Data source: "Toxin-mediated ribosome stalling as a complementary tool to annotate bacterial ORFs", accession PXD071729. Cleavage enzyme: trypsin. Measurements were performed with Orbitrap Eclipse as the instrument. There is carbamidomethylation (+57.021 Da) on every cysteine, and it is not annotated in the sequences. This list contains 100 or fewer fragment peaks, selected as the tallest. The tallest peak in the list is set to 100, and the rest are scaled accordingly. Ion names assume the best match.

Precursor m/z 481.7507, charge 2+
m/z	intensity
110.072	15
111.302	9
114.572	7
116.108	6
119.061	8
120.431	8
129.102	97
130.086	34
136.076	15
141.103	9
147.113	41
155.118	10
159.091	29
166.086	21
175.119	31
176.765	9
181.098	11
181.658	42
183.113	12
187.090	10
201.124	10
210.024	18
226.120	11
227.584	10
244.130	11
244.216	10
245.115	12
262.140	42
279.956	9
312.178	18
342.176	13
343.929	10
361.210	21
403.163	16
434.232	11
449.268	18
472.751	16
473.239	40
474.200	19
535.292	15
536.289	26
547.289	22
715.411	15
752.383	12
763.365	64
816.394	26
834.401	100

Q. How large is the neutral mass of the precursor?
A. The value is 961.487 Da, the product of (m/z − 1.00728) and 2.

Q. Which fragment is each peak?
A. y1 +K at 147.113; y2 +D at 262.140; y3 +V at 361.210; y4 +W at 547.289; y6 +SE at 763.365; y7 +A at 834.401; b7 at 816.394; y1-H2O at 129.102; y1-NH3 at 130.086; y2-H2O at 244.130; y2-NH3 at 245.115; b2-NH3 at 183.113; precursor-H2O^2 at 472.751; precursor-NH3^2 at 473.239; internal SEW at 403.163; internal ASEW at 474.200; W immonium at 159.091

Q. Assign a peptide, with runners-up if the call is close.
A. KASEWVDK (prob. 99%)

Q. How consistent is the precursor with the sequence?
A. The calculated m/z is 481.7507, so the error is -0.1 ppm.

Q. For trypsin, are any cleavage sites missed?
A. 1, located after K1.

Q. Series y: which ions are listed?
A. y1, y2, y3, y4, y6 and y7.

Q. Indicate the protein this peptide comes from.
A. Manganese-exporting P-type ATPase (ctpC, P9WPT5), residues 506 to 513.